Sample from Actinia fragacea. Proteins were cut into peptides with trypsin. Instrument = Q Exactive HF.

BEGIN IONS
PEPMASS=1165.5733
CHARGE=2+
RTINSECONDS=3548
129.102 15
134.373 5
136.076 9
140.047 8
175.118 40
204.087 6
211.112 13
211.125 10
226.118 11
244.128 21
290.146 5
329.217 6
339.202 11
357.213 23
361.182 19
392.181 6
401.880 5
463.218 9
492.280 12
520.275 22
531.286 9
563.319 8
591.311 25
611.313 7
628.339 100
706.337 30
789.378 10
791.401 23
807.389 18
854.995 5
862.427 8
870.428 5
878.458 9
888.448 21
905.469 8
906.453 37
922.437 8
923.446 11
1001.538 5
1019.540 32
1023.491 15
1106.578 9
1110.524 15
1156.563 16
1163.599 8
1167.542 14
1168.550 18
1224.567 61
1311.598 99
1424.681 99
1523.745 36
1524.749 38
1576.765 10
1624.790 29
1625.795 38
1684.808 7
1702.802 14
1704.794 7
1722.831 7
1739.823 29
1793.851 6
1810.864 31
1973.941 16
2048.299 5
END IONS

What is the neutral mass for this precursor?
Result 2329.132 Da; calc: (m/z − 1.00728) × 2.

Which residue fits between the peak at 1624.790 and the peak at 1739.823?
Gap 115.033: asparagine (N) with deamidation, residue mass 115.027.

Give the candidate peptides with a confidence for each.
1) KDLYAN(deam)TVLSGGSTMYPGIADR - 99%

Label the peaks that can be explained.
y1	175.118
y2	290.146
y3	361.182
y5	531.286
y6	628.339
y7	791.401
y8	922.437
y9	1023.491
y10	1110.524
y11	1167.542
y12	1224.567
y13	1311.598
y14	1424.681
y15	1523.745
y16	1624.790
y17	1739.823
y18	1810.864
y19	1973.941
b2	244.128
b3	357.213
b4	520.275
b5	591.311
b6	706.337
b7	807.389
b8	906.453
b9	1019.540
b10	1106.578
b11	1163.599
b16	1702.802
y6-NH3	611.313
y18-NH3	1793.851
b2-H2O	226.118
b3-H2O	339.202
b7-H2O	789.378
b8-H2O	888.448
b9-H2O	1001.538
a3	329.217
a4	492.280
a5	563.319
a8	878.458
p-H2O 2+	1156.563
int. DLY	392.181
int. DLYA	463.218
imm Y	136.076
y11 isotope	1168.550
y15 isotope	1524.749
y16 isotope	1625.795

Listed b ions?
b2, b3, b4, b5, b6, b7, b8, b9, b10, b11 and b16.

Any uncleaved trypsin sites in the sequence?
1, namely after K1.